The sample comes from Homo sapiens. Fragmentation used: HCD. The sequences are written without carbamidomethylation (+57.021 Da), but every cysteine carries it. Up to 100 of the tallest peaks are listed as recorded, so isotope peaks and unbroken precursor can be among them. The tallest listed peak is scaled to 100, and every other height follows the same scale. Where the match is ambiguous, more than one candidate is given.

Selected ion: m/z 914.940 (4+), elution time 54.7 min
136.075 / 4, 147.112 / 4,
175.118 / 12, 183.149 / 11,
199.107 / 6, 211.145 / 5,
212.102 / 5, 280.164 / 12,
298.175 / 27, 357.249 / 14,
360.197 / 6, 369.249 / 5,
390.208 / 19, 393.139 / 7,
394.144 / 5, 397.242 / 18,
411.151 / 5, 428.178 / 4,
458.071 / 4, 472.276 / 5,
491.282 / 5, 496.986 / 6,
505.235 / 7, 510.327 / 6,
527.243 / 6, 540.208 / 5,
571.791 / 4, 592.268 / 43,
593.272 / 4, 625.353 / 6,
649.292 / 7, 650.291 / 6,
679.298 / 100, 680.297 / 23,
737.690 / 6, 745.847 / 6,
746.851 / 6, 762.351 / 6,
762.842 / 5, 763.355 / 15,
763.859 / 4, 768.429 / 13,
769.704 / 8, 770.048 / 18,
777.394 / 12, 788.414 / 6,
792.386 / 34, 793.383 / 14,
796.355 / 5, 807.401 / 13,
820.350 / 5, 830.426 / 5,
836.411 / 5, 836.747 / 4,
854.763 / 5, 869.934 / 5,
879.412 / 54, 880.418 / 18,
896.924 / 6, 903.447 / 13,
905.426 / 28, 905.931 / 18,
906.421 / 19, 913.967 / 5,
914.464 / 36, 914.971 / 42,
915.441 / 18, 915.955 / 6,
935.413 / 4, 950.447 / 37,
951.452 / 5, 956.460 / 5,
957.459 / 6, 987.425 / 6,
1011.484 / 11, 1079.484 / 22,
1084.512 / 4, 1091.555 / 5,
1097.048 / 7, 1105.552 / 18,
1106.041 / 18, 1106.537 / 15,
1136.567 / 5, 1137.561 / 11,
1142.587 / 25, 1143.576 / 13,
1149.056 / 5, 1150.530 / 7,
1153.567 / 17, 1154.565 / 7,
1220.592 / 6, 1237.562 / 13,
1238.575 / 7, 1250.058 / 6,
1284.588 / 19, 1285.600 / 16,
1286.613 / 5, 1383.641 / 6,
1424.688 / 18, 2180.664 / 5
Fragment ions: 175.12 [y1 +R], 390.21 [y3 +SQ], 505.24 [y4 +D], 592.27 [y5 +S], 679.30 [y6 +S], 792.39 [y7 +L], 879.41 [y8 +S], 950.45 [y9 +A], 1079.48 [y10 +E], 1150.53 [y11 +A], 1237.56 [y12 +S], 769.70 [b21^3], 807.40 [b22^3 +L], 836.41 [b23^3 +S], 183.15 [internal PL-28], 211.15 [internal PL], 280.16 [internal PLS-18], 298.18 [internal PLS], 136.08 [Imm-Y], 593.27 [y5 iso1], 680.30 [y6 iso1], 793.38 [y7 iso1], 836.75 [b23^3 iso1], 880.42 [y8 iso1], 951.45 [y9 iso1], 1238.58 [y12 iso1]
Putative IDs:
1. GAEGASNSKLYRRHSFMSTEPLSAEASLSSDSQR - 90%
PTMs: none | Formula: C151H242N48O56S | Monoisotopic mass: 3655.7285 Da | Bonds covered: 12 of 33 | Protein: RUN domain-containing protein 3A (RUNDC3A, Q59EK9) | Position in protein: 352-385 | Organism: Homo sapiens | Order not fixed by the main ion series: G1-P21, S32-Q33